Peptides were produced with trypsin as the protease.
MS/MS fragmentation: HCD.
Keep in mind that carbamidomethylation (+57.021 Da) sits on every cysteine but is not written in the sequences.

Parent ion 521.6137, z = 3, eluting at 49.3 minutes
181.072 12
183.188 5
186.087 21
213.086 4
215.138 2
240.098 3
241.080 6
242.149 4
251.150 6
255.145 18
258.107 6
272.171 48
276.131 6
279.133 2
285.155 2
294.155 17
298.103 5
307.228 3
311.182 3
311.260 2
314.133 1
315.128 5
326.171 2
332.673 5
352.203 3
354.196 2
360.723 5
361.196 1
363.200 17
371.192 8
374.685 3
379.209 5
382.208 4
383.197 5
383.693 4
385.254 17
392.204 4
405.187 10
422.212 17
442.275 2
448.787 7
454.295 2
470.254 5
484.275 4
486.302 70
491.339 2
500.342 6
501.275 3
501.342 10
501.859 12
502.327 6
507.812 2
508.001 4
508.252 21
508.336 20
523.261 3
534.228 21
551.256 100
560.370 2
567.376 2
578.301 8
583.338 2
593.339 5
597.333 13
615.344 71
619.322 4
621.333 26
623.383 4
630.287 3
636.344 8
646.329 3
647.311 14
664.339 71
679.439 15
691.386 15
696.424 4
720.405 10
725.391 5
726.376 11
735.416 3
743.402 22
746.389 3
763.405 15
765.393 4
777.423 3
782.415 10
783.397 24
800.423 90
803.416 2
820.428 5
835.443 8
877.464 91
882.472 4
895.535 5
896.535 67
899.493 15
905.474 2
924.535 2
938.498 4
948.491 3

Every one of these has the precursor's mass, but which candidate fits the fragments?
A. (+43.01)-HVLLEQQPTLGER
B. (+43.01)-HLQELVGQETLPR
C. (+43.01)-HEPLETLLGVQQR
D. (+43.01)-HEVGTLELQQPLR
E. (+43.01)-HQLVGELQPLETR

It is B, (+43.01)-HLQELVGQETLPR. Tally of matched b and y ions: 4 for A, 19 for B, 1 for C, 3 for D and 7 for E.

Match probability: 99%
Annotation:
- 181.072: b(1)+
- 186.087: int. GQ
- 215.138: int. TL
- 240.098: int. QE-H2O
- 242.149: int. LQ
- 255.145: y(2)-NH3+
- 258.107: int. QE
- 272.171: y(2)+
- 276.131: b(4)++
- 285.155: int. VGQ
- 294.155: b(2)+
- 315.128: int. GQE
- 332.673: b(5)++
- 363.200: y(6)-H2O++
- 371.192: int. LQE
- 382.208: b(6)++
- 385.254: y(3)+
- 392.204: y(7)-NH3++
- 405.187: b(3)-NH3+
- 422.212: b(3)+
- 484.275: int. LQEL
- 486.302: y(4)+
- 523.261: a(4)+
- 534.228: b(4)-NH3+
- 551.256: b(4)+
- 597.333: y(5)-H2O+
- 615.344: y(5)+
- 636.344: a(5)+
- 646.329: b(11)++
- 647.311: b(5)-NH3+
- 664.339: b(5)+
- 725.391: y(6)-H2O+
- 726.376: y(6)-NH3+
- 735.416: a(6)+
- 743.402: y(6)+
- 763.405: b(6)+
- 782.415: y(7)-H2O+
- 783.397: y(7)-NH3+
- 800.423: y(7)+
- 820.428: b(7)+
- 882.472: y(8)-NH3+
- 899.493: y(8)+
- 948.491: b(8)+